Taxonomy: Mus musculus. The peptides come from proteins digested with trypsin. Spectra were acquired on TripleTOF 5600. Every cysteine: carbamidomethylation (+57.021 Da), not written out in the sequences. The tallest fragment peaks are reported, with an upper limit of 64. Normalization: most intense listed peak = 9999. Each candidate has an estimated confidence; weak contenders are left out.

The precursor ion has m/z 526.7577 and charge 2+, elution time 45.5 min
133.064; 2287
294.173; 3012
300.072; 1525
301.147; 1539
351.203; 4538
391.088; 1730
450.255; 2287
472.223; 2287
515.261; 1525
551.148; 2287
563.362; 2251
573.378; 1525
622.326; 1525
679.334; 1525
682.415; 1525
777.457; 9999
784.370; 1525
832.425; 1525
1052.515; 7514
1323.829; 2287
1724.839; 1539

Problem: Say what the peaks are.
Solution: 351.203: y3 | 391.088: b3 | 563.362: y5 | 777.457: y7 | 1052.515: p

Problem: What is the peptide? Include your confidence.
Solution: DCDVLVGFK - secure

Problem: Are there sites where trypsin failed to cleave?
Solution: Count: 0.

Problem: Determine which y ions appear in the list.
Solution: y3, y5 and y7.

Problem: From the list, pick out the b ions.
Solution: b3.